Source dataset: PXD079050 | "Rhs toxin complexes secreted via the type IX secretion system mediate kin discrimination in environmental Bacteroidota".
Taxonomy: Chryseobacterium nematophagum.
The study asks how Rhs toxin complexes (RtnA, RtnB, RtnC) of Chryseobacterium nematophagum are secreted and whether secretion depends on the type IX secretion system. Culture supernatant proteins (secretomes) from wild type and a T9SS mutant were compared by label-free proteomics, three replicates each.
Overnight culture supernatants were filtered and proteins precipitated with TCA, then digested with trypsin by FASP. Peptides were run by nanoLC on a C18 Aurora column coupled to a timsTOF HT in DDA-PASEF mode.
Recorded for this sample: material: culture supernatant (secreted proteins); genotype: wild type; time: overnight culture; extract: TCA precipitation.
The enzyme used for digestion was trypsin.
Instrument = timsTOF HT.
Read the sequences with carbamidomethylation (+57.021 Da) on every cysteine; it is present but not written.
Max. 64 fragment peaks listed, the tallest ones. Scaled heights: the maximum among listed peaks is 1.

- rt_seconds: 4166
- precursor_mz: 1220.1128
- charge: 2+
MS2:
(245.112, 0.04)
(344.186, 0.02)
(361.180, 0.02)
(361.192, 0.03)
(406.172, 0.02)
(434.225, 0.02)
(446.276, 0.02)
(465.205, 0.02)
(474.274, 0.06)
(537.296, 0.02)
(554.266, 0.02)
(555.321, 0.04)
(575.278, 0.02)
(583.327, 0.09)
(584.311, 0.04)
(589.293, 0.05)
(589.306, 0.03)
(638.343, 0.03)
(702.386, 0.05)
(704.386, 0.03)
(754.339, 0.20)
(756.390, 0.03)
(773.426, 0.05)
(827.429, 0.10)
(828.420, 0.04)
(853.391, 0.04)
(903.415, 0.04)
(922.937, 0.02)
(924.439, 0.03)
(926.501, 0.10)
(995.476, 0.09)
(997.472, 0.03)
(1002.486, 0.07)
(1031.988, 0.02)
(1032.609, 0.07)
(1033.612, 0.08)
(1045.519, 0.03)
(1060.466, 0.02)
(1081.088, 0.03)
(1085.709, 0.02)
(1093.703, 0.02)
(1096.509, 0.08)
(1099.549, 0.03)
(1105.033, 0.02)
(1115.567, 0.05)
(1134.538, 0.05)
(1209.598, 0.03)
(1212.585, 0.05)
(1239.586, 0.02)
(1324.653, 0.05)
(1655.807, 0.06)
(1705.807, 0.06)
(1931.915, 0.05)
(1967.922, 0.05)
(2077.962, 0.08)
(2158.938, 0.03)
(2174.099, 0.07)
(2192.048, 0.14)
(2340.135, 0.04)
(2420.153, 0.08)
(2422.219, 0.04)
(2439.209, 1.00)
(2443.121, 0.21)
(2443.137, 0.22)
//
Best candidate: VFNIDIANDLDITAAVNNYSEK
P(correct): 0.99
Mods: none | Precursor mass error: +5.9 ppm | Explained intensity: 47% | Bond coverage: 14 of 21 | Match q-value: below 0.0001 | Neutral mass: 2438.211 Da | Order not shown by the fragments: F2-N3, N8-D9, N17-K22
Matched peaks:
| m/z | ion |
|---|---|
| 754.339 | y_6+ |
| 853.391 | y_7+ |
| 924.439 | y_8+ |
| 995.476 | y_9+ |
| 1096.509 | y_10+ |
| 1209.598 | y_11+ |
| 1324.653 | y_12+ |
| 2340.135 | y_21+ |
| 361.192 | b_3+ |
| 474.274 | b_4+ |
| 589.293 | b_5+ |
| 702.386 | b_6+ |
| 773.426 | b_7+ |
| 1002.486 | b_9+ |
| 1115.567 | b_10+ |
| 756.390 | b_7-NH3+ |
| 1212.585 | b_11-H2O+ |
| 446.276 | a_4+ |
| 2439.209 | parent+ |